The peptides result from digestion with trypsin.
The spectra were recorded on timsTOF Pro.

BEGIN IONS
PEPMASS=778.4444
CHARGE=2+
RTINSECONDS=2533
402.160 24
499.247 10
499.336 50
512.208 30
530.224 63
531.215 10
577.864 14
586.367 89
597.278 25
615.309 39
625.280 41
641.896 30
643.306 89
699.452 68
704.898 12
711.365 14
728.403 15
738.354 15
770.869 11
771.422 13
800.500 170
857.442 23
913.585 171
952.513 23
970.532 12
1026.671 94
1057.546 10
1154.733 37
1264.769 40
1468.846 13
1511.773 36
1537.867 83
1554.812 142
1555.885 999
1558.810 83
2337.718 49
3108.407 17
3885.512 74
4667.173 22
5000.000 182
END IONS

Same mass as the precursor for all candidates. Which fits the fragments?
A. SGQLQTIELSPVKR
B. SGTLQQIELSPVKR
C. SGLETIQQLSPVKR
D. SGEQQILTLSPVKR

Answer: D
b and y ion matches: 9 for A, 9 for B, 7 for C and 16 for D.

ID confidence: 0.99
Peak identities: 402.160 [b4], 499.336 [y4], 512.208 [b5-H2O], 530.224 [b5], 577.864 [y10++], 586.367 [y5], 615.309 [a6], 641.896 [y11++], 643.306 [b6], 699.452 [y6], 800.500 [y7], 857.442 [b8], 913.585 [y8], 952.513 [b9-H2O], 970.532 [b9], 1026.671 [y9], 1057.546 [b10], 1154.733 [y10], 1264.769 [y11-H2O], 1468.846 [y13], 1555.885 [p]